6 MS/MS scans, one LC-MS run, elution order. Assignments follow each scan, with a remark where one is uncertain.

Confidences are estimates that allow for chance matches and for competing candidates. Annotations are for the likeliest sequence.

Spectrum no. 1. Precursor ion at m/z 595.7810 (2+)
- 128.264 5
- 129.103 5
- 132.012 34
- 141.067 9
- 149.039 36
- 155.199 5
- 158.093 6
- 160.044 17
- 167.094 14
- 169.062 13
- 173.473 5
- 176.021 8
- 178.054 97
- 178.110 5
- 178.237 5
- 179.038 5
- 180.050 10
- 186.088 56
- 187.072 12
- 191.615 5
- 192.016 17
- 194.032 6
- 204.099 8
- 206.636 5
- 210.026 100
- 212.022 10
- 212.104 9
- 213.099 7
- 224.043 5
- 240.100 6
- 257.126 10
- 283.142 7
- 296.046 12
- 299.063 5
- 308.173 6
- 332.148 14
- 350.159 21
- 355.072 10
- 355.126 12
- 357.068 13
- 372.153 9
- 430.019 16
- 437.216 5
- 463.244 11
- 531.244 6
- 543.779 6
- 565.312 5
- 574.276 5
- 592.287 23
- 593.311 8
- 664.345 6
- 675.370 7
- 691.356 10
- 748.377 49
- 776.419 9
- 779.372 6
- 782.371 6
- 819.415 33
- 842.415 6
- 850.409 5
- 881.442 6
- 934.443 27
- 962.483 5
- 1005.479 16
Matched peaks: 213.099 (y1 +H[Carbamidomethyl]), 350.159 (y2 +H), 463.244 (y3 +I), 592.287 (y4 +E), 691.356 (y5 +V), 748.377 (y6 +G), 819.415 (y7 +A), 934.443 (y8 +D), 1005.479 (y9 +A), 186.088 (b2 +AN), 257.126 (b3 +A), 372.153 (b4 +D), 332.148 (y2-H2O), 574.276 (y4-H2O), 169.062 (b2-NH3), 240.100 (b3-NH3), 355.126 (b4-NH3), 158.093 (a2)
What it could be:
1) ANADAGVEIHH[Carbamidomethyl] - 0.70

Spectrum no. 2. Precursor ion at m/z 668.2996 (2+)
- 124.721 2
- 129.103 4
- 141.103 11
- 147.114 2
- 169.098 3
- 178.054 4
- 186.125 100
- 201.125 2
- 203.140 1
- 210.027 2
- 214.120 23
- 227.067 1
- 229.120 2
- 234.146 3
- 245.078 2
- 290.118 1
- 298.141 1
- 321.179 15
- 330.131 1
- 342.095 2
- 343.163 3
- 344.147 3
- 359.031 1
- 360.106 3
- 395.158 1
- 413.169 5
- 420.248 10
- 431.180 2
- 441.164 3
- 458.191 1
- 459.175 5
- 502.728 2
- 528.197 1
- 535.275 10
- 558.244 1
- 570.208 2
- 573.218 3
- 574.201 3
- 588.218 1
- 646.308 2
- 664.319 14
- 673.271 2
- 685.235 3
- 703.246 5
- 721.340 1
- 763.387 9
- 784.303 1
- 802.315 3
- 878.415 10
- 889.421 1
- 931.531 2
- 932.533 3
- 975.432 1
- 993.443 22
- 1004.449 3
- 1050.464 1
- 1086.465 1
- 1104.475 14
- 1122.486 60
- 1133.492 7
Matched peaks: 147.114 (y1 +K), 234.146 (y2 +S), 321.179 (y3 +S), 420.248 (y4 +V), 535.275 (y5 +D), 664.319 (y6 +E), 763.387 (y7 +V), 878.415 (y8 +D), 993.443 (y9 +D), 1122.486 (y10 +E), 214.120 (b2 +[Carbamidomethyl]-GV), 343.163 (b3 +E), 458.191 (b4 +D), 573.218 (b5 +D), 129.103 (y1-H2O), 646.308 (y6-H2O), 975.432 (y9-H2O), 1104.475 (y10-H2O), 186.125 (a2), 201.125 (VE-CO internal), 227.067 (ED-H2O internal), 229.120 (VE internal), 245.078 (ED internal), 330.131 (DDV internal), 342.095 (EDD-H2O internal), 344.147 (VED internal), 360.106 (EDD internal), 431.180 (EDVS internal), 459.175 (VEDD internal)
What it could be:
1) [Carbamidomethyl]-GVEDDVEDVSSK - 0.50

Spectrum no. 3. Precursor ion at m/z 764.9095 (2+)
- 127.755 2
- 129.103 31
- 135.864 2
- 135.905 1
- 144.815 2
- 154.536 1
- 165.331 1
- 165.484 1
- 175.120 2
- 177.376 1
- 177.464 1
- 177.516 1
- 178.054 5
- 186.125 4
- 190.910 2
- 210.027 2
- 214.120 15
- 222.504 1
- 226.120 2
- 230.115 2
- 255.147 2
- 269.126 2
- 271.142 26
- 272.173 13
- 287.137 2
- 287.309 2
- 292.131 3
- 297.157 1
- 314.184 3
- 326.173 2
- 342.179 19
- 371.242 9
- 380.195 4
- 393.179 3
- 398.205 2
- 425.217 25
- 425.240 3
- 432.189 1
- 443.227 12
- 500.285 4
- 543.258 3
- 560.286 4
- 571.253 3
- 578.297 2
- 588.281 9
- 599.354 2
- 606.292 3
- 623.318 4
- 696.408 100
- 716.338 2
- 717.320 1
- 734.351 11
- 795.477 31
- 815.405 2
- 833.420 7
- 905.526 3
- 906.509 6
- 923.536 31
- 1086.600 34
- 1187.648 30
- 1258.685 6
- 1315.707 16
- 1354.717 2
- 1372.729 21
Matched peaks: 175.120 (y1 +R), 272.173 (y2 +P), 371.242 (y3 +V), 500.285 (y4 +E), 599.354 (y5 +V), 696.408 (y6 +P), 795.477 (y7 +V), 923.536 (y8 +Q), 1086.600 (y9 +Y), 1187.648 (y10 +T), 1258.685 (y11 +A), 1315.707 (y12 +G), 1372.729 (y13 +G), 214.120 (b2 +[Carbamidomethyl]-VG), 271.142 (b3 +G), 342.179 (b4 +A), 443.227 (b5 +T), 606.292 (b6 +Y), 734.351 (b7 +Q), 833.420 (b8 +V), 1354.717 (b13), 255.147 (y2-NH3), 905.526 (y8-H2O), 906.509 (y8-NH3), 425.217 (b5-H2O), 588.281 (b6-H2O), 716.338 (b7-H2O), 717.320 (b7-NH3), 815.405 (b8-H2O), 129.103 (a1), 186.125 (a2), 314.184 (a4), 578.297 (a6), 230.115 (GAT internal), 287.137 (GGAT internal), 292.131 (YQ internal), 326.173 (PVE internal), 393.179 (TYQ internal), 425.240 (VPVE internal)
What it could be:
1) [Carbamidomethyl]-VGGATYQVPVEVPR - 0.85
Modifications: carbamidomethylation on the N-terminus
Monoisotopic mass: 1527.8045 Da
Bonds covered: 13 of 13
Protein: Small ribosomal subunit protein uS7 (rpsG, Q1Q142)

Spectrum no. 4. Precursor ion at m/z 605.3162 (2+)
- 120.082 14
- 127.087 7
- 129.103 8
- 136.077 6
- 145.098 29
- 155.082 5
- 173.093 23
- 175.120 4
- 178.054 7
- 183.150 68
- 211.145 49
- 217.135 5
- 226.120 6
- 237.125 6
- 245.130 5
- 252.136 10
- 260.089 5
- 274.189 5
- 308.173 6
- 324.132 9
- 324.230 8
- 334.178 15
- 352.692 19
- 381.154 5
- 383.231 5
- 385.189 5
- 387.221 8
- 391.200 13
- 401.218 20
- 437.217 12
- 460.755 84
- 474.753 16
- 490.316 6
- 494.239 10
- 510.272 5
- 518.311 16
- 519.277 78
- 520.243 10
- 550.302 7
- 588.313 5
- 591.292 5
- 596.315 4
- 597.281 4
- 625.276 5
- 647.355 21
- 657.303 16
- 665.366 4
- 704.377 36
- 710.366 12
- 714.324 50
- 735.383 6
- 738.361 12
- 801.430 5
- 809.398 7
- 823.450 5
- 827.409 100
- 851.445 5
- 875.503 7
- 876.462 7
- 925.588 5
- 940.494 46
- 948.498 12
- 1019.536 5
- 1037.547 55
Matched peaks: 237.125 (y2 +FA), 334.178 (y3 +P), 391.200 (y4 +G), 520.243 (y5 +E), 657.303 (y6 +H), 714.324 (y7 +G), 827.409 (y8 +L), 940.494 (y9 +L), 1037.547 (y10 +P), 519.277 (y10^2), 173.093 (b2 +AT), 383.231 (b4 +PL), 876.462 (b9), 809.398 (y8-H2O), 1019.536 (y10-H2O), 510.272 (y10-H2O^2), 155.082 (b2-H2O), 252.136 (b3-H2O), 801.430 (b8-H2O), 401.218 (b8-H2O^2), 145.098 (a2), 596.315 (precursor-H2O^2), 183.150 (PL-CO internal), 211.145 (PL internal), 217.135 (PF-CO internal), 245.130 (PF internal), 308.173 (LGH internal), 324.132 (GHE internal), 324.230 (PLL internal), 381.154 (GHEG internal), 437.217 (LGHE internal), 518.311 (PLLGH internal), 647.355 (PLLGHE internal), 120.082 (Imm-F)
What it could be:
1) ATPLLGHEGPFA - 0.99
Modifications: none
Monoisotopic mass: 1208.6190 Da
Bonds covered: 9 of 11
Protein: Putative cytochrome b6 (qcrB, Q1Q5P0)

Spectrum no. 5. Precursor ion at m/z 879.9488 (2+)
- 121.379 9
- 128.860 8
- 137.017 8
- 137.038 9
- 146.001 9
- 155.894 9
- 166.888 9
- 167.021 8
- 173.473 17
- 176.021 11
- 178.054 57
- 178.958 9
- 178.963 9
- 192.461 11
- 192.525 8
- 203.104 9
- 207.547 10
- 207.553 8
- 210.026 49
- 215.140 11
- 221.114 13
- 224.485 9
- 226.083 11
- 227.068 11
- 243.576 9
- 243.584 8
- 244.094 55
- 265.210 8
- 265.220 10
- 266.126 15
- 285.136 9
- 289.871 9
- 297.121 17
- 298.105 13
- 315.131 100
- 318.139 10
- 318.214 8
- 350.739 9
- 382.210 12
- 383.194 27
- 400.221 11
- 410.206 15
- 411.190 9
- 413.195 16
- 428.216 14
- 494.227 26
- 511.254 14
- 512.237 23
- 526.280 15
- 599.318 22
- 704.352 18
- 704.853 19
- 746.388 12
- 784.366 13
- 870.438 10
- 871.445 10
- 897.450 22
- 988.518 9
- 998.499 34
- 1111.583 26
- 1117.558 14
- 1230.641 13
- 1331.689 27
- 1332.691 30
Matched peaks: 221.114 (y2 +TT), 599.318 (y5 +HQI), 746.388 (y6 +F), 988.518 (y8 +EI), 1117.558 (y9 +E), 1230.641 (y10 +L), 1331.689 (y11 +T), 244.094 (b2 +QD), 315.131 (b3 +A), 428.216 (b4 +I), 203.104 (y2-H2O), 226.083 (b2-H2O), 227.068 (b2-NH3), 297.121 (b3-H2O), 298.105 (b3-NH3), 410.206 (b4-H2O), 411.190 (b4-NH3), 511.254 (b5-H2O), 512.237 (b5-NH3), 704.352 (b12-H2O^2), 400.221 (a4), 871.445 (precursor-NH3^2), 215.140 (IT internal), 266.126 (HQ internal), 285.136 (FH internal), 413.195 (FHQ internal), 526.280 (IFHQ internal), 704.853 (b12-H2O^2 iso1), 1332.691 (y11 iso1)
What it could be:
1) QDAITLEEIFHQITT - 0.99
Modifications: none
Monoisotopic mass: 1757.8836 Da
Bonds covered: 9 of 14
Protein: Putative ABC-type transport system (ATPase component) (KsCSTR_20420, Q1Q2T1)

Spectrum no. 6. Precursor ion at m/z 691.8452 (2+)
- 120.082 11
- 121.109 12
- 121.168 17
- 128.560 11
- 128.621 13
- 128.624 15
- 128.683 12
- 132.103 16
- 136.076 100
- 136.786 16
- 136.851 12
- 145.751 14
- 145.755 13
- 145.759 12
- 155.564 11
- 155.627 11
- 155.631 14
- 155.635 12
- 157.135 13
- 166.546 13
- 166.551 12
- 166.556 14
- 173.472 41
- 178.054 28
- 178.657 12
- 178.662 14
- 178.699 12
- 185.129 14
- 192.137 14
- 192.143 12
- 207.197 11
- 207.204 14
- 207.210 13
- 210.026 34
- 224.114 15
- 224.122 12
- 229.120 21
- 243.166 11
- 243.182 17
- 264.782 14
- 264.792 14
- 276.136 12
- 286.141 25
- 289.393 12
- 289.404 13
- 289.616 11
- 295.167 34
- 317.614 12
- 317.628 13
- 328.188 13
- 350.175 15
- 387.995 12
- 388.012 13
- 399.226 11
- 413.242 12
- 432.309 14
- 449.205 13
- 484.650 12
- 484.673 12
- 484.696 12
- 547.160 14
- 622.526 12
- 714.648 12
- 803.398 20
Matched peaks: 132.103 (y1 +L), 295.167 (y2 +Y), 229.120 (b2 +ID), 328.188 (b3 +V), 399.226 (b4 +A), 803.398 (b7 +FQE), 449.205 (y4-H2O), 286.141 (DVA internal), 120.082 (Imm-F), 136.076 (Imm-Y)
What it could be:
1) IDVAFQEIGDYL - 0.99
Modifications: none
Monoisotopic mass: 1381.6765 Da
Bonds covered: 6 of 11

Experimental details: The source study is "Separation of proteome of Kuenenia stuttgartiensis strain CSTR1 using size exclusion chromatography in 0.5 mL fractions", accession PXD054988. The biological material was derived from Candidatus Kuenenia stuttgartensis. Sample conditions: run type: fraction series; strain: CSTR1; material: cell extract; extract: size exclusion fraction F3 (0.5 mL); fraction: F3. Protease: trypsin. Mass spectrometer: Orbitrap Fusion. Fragmentation method: HCD.